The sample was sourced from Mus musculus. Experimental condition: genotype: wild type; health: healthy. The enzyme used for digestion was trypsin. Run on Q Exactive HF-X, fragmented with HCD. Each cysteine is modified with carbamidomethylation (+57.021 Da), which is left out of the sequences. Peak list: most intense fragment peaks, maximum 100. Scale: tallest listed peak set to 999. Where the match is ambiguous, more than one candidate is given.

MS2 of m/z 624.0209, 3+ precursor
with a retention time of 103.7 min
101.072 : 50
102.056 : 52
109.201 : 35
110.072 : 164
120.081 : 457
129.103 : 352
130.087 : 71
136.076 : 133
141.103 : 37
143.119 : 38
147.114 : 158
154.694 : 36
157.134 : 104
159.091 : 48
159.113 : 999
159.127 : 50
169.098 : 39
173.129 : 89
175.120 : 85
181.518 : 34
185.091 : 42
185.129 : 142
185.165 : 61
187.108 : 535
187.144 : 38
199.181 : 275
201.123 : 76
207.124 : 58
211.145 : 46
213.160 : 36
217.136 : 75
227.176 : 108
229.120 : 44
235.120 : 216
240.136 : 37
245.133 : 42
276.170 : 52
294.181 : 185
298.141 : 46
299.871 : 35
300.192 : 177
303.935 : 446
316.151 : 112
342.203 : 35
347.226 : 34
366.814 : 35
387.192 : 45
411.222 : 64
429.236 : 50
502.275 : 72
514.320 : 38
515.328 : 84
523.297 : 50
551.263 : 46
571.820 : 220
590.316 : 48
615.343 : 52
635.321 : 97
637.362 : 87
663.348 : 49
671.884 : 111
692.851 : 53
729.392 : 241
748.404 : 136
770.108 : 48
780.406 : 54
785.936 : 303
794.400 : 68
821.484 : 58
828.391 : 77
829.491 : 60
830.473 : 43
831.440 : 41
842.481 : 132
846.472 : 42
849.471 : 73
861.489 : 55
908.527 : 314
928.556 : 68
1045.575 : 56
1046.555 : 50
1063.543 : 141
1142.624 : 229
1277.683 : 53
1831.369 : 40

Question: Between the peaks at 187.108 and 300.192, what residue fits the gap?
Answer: Peak-to-peak difference 113.084; matches leucine or isoleucine (L/I), residue mass 113.084.

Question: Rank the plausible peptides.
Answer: SVILDSLPHPYAIAVFK - confident

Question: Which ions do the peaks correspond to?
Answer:
- y1, 147.114
- y2, 294.181
- y8, 908.527
- y9, 1045.575
- y9 2+, 523.297
- y10, 1142.624
- y10 2+, 571.820
- y12 2+, 671.884
- y13 2+, 729.392
- y14 2+, 785.936
- y15 2+, 842.481
- b2, 187.108
- b3, 300.192
- b6, 615.343
- y1-H2O, 129.103
- y1-NH3, 130.087
- y2-H2O, 276.170
- b2-H2O, 169.098
- a2, 159.113
- int AI-CO, 157.134
- int SL-CO, 173.129
- int AI, 185.129
- int VI-CO, 185.165
- int IL-CO, 199.181
- int SL, 201.123
- int PH-CO, 207.124
- int LP, 211.145
- int VI, 213.160
- int IL, 227.176
- int LD, 229.120
- int PH, 235.120
- int LDS-H2O, 298.141
- int LDS, 316.151
- int ILD, 342.203
- int ILDS, 429.236
- imm(H), 110.072
- imm(F), 120.081
- imm(Y), 136.076